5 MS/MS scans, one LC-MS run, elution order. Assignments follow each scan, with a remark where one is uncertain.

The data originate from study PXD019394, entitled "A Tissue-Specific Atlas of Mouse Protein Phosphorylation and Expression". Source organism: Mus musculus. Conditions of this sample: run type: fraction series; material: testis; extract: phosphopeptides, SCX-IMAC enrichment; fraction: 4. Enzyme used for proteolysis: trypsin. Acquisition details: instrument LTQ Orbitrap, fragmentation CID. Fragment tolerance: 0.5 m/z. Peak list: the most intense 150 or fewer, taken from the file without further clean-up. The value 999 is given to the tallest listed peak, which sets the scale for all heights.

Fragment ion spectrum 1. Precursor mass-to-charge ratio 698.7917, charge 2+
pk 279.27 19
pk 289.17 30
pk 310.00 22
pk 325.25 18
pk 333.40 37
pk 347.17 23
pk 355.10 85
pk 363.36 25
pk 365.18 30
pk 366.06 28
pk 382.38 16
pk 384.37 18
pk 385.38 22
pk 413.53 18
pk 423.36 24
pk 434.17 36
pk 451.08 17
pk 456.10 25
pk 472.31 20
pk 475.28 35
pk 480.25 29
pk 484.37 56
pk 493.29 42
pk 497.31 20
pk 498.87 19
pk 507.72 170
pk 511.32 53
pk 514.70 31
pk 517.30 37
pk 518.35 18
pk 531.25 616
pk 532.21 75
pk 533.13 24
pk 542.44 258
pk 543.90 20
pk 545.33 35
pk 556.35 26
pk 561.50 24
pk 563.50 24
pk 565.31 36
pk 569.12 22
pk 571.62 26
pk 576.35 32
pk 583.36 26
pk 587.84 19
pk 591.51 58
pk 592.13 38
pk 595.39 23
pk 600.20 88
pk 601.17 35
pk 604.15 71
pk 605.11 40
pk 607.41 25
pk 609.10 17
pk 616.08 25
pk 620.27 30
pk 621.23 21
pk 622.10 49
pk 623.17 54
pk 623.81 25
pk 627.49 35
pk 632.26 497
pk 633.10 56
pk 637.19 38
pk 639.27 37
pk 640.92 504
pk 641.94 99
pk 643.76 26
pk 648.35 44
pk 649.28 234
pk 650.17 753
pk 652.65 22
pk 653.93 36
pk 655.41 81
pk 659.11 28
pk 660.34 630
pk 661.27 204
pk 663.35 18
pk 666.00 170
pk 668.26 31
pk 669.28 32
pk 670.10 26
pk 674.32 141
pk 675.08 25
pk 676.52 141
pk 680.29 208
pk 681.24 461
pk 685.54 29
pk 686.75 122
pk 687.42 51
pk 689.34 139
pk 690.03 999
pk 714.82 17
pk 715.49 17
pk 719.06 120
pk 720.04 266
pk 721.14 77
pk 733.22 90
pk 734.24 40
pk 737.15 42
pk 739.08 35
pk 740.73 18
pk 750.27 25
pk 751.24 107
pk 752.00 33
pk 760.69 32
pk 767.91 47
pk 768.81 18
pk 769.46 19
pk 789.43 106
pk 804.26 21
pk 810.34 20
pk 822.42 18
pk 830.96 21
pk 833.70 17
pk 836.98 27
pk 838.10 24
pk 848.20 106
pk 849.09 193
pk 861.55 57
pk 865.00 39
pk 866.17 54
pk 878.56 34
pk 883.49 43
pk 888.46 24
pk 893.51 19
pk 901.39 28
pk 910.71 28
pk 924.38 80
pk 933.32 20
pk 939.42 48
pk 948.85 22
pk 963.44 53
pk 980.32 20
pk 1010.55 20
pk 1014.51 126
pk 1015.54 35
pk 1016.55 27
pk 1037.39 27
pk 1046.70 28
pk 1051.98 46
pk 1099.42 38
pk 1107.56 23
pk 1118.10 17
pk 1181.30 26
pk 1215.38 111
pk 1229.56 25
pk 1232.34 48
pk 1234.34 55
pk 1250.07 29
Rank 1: QSS[+79.9663]PQEEPTWK
Posterior probability: 0.95
Ion assignments:
m/z 434.17: y3
m/z 531.25: y4
m/z 660.34: y5
m/z 789.43: y6
m/z 1014.51: y8
m/z 507.72: y8++
m/z 480.25: b4
m/z 963.44: b8
m/z 542.44: y9-H3PO4++
m/z 365.18: b3-H2O
m/z 639.27: b6-H3PO4
m/z 719.06: b6-H2O
m/z 848.20: b7-H2O
m/z 355.10: a3
m/z 650.17: precursor-H3PO4++
m/z 690.03: precursor-H2O++
m/z 532.21: y4 isotope
m/z 661.27: y5 isotope
m/z 1015.54: y8 isotope

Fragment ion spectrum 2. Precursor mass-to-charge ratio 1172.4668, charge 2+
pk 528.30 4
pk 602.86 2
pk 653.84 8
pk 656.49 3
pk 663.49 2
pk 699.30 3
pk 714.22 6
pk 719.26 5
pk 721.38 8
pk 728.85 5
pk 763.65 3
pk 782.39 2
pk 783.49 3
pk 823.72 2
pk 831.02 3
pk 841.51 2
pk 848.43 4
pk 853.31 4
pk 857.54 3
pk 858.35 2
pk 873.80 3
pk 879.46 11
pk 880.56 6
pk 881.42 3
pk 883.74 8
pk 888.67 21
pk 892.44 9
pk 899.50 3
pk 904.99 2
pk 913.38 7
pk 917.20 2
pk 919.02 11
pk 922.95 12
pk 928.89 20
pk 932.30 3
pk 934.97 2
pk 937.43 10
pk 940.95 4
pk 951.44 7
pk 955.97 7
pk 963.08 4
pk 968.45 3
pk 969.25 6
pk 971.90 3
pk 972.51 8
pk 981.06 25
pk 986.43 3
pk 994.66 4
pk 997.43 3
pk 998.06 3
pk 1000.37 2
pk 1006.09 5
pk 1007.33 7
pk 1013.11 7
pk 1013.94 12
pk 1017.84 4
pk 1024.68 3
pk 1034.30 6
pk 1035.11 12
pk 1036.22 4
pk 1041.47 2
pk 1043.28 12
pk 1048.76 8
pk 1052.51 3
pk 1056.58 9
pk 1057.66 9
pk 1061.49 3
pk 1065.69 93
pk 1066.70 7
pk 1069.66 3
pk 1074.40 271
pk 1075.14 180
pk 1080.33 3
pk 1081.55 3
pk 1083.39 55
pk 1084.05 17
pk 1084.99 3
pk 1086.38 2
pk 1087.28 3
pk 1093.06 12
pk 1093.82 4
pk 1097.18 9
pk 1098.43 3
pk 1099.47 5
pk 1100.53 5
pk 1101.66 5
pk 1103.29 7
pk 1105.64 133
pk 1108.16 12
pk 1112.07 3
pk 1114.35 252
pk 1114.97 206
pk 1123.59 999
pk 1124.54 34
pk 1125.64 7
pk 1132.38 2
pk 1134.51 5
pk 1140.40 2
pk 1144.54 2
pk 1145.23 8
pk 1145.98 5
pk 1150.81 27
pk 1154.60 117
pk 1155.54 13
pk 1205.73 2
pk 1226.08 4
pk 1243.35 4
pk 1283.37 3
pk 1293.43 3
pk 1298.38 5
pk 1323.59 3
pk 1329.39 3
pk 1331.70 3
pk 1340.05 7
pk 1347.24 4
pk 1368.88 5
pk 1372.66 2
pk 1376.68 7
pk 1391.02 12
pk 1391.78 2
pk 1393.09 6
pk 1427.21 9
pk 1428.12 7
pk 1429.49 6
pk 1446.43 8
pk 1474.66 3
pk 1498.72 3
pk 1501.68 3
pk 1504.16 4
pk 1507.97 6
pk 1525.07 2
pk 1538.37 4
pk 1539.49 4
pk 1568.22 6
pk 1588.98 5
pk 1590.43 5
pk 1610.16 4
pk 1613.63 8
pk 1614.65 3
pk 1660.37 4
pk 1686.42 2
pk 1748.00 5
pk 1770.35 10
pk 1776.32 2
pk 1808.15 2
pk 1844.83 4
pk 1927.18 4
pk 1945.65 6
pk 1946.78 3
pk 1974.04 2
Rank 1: not identified

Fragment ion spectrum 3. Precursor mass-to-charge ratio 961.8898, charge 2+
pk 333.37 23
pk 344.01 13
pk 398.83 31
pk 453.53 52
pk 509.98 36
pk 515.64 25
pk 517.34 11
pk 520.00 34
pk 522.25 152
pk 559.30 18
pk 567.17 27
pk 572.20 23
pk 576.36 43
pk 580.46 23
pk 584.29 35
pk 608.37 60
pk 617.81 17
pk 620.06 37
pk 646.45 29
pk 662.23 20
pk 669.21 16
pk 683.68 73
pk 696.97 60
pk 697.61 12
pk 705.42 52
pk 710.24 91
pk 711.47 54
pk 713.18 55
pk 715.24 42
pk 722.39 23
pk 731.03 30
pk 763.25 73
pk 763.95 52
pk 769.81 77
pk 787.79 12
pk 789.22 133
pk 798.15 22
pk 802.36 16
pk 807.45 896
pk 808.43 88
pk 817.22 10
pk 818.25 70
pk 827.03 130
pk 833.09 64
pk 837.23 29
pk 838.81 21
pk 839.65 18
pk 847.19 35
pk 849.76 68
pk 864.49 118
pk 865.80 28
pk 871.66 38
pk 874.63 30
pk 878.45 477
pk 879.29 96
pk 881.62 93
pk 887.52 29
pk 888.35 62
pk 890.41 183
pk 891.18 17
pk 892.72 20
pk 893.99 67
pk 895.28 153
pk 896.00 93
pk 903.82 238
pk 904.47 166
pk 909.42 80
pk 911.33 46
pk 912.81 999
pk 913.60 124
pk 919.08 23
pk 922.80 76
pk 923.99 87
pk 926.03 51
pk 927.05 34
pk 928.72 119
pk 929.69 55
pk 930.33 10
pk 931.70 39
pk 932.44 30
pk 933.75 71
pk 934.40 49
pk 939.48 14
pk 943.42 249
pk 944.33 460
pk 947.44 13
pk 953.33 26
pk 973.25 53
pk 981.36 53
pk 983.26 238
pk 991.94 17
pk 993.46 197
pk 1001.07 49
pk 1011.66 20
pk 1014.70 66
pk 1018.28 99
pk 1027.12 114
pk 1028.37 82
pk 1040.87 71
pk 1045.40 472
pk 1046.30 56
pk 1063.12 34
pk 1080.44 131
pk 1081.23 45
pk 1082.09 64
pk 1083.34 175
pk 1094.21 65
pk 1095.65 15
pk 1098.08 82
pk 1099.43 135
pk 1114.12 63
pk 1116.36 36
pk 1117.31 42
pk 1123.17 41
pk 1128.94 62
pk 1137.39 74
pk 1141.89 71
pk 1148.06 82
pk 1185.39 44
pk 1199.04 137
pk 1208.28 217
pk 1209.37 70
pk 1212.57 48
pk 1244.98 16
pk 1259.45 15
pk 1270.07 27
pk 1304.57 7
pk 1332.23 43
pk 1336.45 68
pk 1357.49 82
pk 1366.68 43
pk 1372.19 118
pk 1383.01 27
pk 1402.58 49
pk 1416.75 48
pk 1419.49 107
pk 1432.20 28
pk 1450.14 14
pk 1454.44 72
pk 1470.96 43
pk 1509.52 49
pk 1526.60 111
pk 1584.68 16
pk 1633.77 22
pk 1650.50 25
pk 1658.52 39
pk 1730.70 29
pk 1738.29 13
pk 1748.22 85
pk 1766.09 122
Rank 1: T[+79.9663]QSGNFNTDAPGMAEFR
Posterior probability: 0.50
Next best: TQS[+79.9663]GNFNTDAPGMAEFR, probability 0.50
Same sequence; the site is what is uncertain.
Ion assignments, assuming the first:
m/z 522.25: y4
m/z 710.24: y6
m/z 807.45: y7
m/z 878.45: y8
m/z 993.46: y9
m/z 1526.60: y14
m/z 715.24: b6
m/z 930.33: b8
m/z 1045.40: b9
m/z 1116.36: b10
m/z 947.44: b9-H3PO4
m/z 1028.37: b9-NH3
m/z 1099.43: b10-NH3
m/z 1730.70: b16-H2O
m/z 912.81: precursor-H3PO4++
m/z 808.43: y7 isotope
m/z 879.29: y8 isotope
m/z 1046.30: b9 isotope

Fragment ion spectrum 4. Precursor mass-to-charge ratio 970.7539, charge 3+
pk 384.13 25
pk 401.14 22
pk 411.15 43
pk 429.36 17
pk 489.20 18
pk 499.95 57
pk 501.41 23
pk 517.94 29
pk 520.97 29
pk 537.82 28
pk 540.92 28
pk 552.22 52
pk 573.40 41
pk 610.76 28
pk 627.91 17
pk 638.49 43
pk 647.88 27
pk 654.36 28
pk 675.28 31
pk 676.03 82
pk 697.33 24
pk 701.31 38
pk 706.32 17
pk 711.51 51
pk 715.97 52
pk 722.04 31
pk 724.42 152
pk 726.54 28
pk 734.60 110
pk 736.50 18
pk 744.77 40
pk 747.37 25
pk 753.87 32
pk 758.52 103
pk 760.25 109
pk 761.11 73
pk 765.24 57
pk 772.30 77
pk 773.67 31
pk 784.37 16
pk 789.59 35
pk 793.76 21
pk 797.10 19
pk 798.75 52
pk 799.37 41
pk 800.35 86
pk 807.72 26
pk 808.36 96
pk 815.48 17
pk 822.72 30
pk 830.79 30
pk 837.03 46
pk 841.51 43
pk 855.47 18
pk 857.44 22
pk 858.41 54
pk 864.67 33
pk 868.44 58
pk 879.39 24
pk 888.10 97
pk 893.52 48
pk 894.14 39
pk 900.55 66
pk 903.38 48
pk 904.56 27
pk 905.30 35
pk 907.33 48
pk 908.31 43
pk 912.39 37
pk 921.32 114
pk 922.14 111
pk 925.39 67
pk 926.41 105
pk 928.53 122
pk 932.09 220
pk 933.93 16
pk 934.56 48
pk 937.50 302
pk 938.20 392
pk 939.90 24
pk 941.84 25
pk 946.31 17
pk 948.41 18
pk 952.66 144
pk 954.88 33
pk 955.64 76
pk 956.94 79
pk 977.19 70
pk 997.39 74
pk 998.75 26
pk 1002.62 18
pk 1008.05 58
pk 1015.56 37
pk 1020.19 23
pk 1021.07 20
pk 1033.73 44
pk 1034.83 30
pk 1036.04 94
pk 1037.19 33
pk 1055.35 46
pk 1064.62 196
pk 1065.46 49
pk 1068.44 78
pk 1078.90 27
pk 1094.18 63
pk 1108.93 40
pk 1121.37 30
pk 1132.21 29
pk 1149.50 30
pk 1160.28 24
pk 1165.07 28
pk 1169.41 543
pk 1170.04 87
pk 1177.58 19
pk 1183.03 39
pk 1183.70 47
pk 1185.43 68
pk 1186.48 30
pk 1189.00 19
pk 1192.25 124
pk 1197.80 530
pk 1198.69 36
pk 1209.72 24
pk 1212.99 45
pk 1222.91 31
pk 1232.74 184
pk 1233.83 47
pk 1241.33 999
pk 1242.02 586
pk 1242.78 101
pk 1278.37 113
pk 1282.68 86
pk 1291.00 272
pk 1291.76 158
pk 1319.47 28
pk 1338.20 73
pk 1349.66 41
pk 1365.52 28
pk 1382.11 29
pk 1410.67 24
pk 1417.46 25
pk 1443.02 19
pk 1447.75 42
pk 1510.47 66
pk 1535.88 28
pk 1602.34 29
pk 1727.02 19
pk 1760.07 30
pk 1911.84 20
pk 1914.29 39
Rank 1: ETVVSGPLGVEDIS[+79.9663]PSMS[+79.9663]PDDKSFTR
Posterior probability: 0.80
Next best: ETVVSGPLGVEDIS[+79.9663]PS[+79.9663]MSPDDKSFTR, probability 0.10
Same sequence; the site is what is uncertain.
Ion assignments, assuming the first:
m/z 638.49: y5
m/z 868.44: y7
m/z 676.03: y11++
m/z 724.42: y12++
m/z 1036.04: y17++
m/z 1064.62: y18++
m/z 1169.41: y20++
m/z 1197.80: y21++
m/z 1241.33: y22++
m/z 1291.00: y23++
m/z 573.40: b6
m/z 1068.44: b11
m/z 1183.70: b12
m/z 1349.66: y12-H3PO4
m/z 1232.74: y22-H2O++
m/z 938.20: precursor-H3PO4+++

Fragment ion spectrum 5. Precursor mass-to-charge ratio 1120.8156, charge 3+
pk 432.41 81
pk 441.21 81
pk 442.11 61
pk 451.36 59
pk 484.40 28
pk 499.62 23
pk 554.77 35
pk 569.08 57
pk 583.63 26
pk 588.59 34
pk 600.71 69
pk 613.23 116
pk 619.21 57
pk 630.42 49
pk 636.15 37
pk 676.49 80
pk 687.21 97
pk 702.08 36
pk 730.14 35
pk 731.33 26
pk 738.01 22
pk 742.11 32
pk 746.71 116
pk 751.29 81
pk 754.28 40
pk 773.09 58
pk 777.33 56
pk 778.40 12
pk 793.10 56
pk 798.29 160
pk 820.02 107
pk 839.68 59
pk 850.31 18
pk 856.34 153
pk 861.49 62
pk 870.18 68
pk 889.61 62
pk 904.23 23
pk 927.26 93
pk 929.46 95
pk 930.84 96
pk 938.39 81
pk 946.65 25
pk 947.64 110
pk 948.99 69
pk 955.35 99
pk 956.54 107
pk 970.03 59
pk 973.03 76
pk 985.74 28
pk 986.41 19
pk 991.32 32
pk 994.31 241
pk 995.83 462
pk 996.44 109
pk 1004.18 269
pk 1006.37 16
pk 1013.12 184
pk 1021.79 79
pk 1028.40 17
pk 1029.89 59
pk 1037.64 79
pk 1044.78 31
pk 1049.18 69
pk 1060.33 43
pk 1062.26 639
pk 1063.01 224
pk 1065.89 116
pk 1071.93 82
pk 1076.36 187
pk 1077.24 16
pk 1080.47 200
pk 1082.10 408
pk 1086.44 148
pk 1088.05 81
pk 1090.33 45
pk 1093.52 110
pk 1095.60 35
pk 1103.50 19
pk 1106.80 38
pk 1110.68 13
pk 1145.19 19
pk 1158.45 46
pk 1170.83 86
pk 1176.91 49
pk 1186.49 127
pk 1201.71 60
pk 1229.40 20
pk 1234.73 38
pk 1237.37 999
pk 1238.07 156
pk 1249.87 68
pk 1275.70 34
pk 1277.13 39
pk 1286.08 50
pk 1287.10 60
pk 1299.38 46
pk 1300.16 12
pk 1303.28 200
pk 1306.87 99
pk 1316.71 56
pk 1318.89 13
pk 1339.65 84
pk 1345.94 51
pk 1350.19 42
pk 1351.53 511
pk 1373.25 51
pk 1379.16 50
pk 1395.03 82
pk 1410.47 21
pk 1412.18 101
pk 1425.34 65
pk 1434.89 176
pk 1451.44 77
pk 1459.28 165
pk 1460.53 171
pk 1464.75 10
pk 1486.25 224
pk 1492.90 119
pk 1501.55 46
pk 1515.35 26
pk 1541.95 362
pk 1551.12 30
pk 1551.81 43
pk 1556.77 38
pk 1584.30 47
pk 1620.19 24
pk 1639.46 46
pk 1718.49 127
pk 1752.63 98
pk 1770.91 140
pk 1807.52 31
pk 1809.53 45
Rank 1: LHSLSIS[+79.9663]S[+79.9663]DTTADSFSSLNPEEQEALYMK
Posterior probability: 0.20
Next best: LHSLS[+79.9663]ISS[+79.9663]DTTADSFSSLNPEEQEALYMK, probability 0.15; LHSLS[+79.9663]IS[+79.9663]SDTTADSFSSLNPEEQEALYMK, probability 0.15; LHS[+79.9663]LS[+79.9663]ISSDTTADSFSSLNPEEQEALYMK, probability 0.10
Same sequence; the site is what is uncertain.
Ion assignments, assuming the first:
m/z 441.21: y3
m/z 754.28: y6
m/z 1237.37: y10
m/z 1351.53: y11
m/z 1551.81: y13
m/z 820.02: y14++
m/z 1029.89: y18++
m/z 1080.47: y19++
m/z 1412.18: y24++
m/z 451.36: b4
m/z 687.21: b12++
m/z 1809.53: b16
m/z 948.99: b17++
m/z 1541.95: b27++
m/z 1103.50: b10-H3PO4
m/z 856.34: b16-H3PO4++
m/z 956.54: b18-H3PO4++
m/z 996.44: b18-H2O++
m/z 1395.03: b25-H2O++
m/z 994.31: y17++ or y8-NH3
m/z 1062.26: b19++ or b20-H3PO4++
m/z 1460.53: b26++ or a13
m/z 1088.05: precursor-H3PO4+++